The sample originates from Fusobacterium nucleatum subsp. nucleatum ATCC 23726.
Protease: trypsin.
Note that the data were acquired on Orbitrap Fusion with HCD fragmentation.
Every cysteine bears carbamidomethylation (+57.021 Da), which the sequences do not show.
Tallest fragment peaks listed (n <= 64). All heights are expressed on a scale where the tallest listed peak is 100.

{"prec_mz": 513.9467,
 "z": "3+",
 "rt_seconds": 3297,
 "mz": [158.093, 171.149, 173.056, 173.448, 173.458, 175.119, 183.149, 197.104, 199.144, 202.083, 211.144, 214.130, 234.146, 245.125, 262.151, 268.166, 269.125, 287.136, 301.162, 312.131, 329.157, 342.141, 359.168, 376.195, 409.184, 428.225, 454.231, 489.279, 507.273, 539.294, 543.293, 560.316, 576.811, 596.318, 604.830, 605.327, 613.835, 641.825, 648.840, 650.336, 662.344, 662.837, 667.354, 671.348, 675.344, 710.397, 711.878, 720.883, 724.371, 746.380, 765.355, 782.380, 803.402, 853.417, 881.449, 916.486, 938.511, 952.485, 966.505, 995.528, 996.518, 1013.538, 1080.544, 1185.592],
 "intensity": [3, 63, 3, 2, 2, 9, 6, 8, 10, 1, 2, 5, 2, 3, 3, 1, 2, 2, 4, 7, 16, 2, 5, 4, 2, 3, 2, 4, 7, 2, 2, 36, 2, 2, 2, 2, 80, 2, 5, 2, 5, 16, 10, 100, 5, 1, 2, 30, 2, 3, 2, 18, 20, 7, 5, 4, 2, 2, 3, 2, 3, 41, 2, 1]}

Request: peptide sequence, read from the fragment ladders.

Precursor at m/z 513.9467 and 3+, hence neutral mass 1538.818 Da.

The y ions, taken from the C-terminus, build up from water plus a proton (19.018):
y1 175.119: +156.101 = R
y2 262.151: +87.032 = S
y3 376.195: +114.044 = N
y4 489.279: +113.084 = L/I
y5 560.316: +71.037 = A
y6 675.344: +115.028 = D
y7 746.380: +71.036 = A
y8 803.402: +57.022 = G
y9 916.486: +113.084 = L/I
y10 1013.538: +97.052 = P
From the final y ion to the whole peptide (MH+): 526.29 = a gap, not read here

Putting the steps together: [526.29 Da]PLGADALNSR. This is not a full sequence. L = Leu or Ile.

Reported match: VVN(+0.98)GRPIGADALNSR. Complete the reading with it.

526.29: VVN(+0.98)GR, 526.286 by calculation
Whole peptide: calculated 1538.817 Da, measured 1538.818.

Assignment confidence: 0.99
Fragment assignments: 671.348 is y13(2+), 613.835 is y12(2+), 171.149 is a2, 1013.538 is y10, 560.316 is y5, 720.883 is y14(2+), 803.402 is y8, 329.157 is internal N(+0.98)GR, 662.837 is y13-NH3(2+), 199.144 is b2, 175.119 is y1, 507.273 is y10(2+), 183.149 is internal PI-CO, 662.344 is y13-H2O(2+), 359.168 is y3-NH3, 214.130 is internal GR, 675.344 is y6, 376.195 is y3, 489.279 is y4, 916.486 is y9, 428.225 is internal VN(+0.98)GR, 173.056 is internal N(+0.98)G, 245.125 is y2-NH3, 262.151 is y2, 158.093 is y1-NH3, 996.518 is y10-NH3, 746.380 is y7, 454.231 is internal PIGAD, 995.528 is y10-H2O, 605.327 is y12-NH3(2+), 711.878 is y14-H2O(2+), 211.144 is internal PI, 576.811 is y11-NH3(2+), 604.830 is y12-H2O(2+), 543.293 is y5-NH3, 268.166 is internal PIG, 202.083 is internal NS